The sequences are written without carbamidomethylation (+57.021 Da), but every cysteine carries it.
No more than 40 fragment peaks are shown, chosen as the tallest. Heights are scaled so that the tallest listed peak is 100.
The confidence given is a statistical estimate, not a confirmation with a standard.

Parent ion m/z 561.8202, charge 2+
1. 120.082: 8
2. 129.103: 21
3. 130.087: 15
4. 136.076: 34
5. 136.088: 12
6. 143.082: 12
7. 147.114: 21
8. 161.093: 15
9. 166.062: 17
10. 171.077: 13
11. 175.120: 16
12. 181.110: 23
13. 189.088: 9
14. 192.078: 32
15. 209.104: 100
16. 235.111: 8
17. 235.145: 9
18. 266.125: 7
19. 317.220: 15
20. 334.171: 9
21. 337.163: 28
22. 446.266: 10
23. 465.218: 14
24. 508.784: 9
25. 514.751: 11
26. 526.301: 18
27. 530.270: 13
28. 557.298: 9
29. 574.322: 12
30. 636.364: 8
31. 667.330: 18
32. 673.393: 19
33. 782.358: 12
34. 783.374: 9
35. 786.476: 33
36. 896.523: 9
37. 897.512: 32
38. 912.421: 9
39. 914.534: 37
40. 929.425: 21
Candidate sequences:
1. AHQLVQEGLK (99%)
Modified residues: none | Formula: C49H83N15O15 | Calculated mass: 1121.6193 Da | Precursor mass error: +5.8 ppm | Bonds covered: 8 of 9 | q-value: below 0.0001 | Residues the ladder does not order: G8-L9
Labelled peaks: 147.114 y1+ | 317.220 y3+ | 446.266 y4+ | 574.322 y5+ | 673.393 y6+ | 786.476 y7+ | 914.534 y8+ | 526.301 y9++ | 209.104 b2+ | 337.163 b3+ | 129.103 y1-H2O+ | 130.087 y1-NH3+ | 557.298 y5-NH3+ | 896.523 y8-H2O+ | 897.512 y8-NH3+ | 181.110 a2+ | 266.125 int. HQ

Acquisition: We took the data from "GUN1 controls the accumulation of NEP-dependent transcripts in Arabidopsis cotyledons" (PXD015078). The sample derives from Arabidopsis thaliana. Conditions of this sample: strain: Col-0; genotype: wild type; material: seedlings (cotyledons); treatment: lincomycin; time: 6 days after sowing; extract: soluble protein fraction. The digestion used trypsin. Note that the instrument was Q Exactive.